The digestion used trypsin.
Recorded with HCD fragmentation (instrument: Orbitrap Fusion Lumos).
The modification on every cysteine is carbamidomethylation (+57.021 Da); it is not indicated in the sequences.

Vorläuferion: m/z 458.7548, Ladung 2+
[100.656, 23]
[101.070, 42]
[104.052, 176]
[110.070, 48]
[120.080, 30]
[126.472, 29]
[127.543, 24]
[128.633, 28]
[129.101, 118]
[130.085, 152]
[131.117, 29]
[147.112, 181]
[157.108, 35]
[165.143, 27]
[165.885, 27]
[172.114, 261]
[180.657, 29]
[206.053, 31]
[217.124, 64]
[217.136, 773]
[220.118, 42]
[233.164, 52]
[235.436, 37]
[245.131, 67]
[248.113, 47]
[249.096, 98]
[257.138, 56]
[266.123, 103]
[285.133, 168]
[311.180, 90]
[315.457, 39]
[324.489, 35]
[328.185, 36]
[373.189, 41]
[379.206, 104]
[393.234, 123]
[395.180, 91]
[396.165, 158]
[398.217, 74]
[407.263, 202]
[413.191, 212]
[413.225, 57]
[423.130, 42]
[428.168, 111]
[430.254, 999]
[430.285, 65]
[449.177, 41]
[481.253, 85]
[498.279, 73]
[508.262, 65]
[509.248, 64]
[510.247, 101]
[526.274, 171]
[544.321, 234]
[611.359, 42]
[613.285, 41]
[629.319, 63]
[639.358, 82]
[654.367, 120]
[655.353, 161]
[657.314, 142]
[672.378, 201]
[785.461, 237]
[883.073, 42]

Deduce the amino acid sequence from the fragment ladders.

The 2+ precursor ion, m/z 458.7548, has neutral mass 915.495 Da.

Starting from water plus a proton (19.018), the y series reads from the C-terminus:
y1 147.112: +128.094 = K
y3 407.263: +260.151 = tentatively F + L/I, order unknown
y4 544.321: +137.058 = H
y5 672.378: +128.057 = Q
y6 785.461: +113.083 = L/I
Beyond the last y ion, up to the whole peptide (MH+): 131.04 = M

b-ion ladder, read starting at the N-terminus, from a single proton (1.007):
b2 245.131: +244.124 = tentatively F + P, or L/I + M, order unknown
b3 373.189: +128.058 = Q
b4 510.247: +137.058 = H
b5 657.314: +147.067 = F
Final b -> MH+ less water: 241.18 = tentatively K + L/I, order unknown

Across the two ladders, b 657.314 to the complement of y 147.112: 113.08 = L/I

matched_peptide = MLQHFIK; calculated_mass = 915.500 Da. The masses do not tell L from I, so that choice is not read from the ladders.

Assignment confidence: 99%
Assignments: {"101.070": "immonium Q", "104.052": "immonium M", "110.070": "immonium H", "120.080": "immonium F", "129.101": "y1-H2O", "130.085": "y1-NH3", "147.112": "y1", "217.136": "a2", "245.131": "b2", "257.138": "internal HF-CO", "266.123": "internal QH", "285.133": "internal HF", "373.189": "b3", "379.206": "internal LQH", "393.234": "y6++", "398.217": "internal HFI", "407.263": "y3", "413.191": "internal QHF", "510.247": "b4", "526.274": "internal LQHF", "544.321": "y4", "629.319": "a5", "655.353": "y5-NH3", "657.314": "b5", "672.378": "y5", "785.461": "y6"}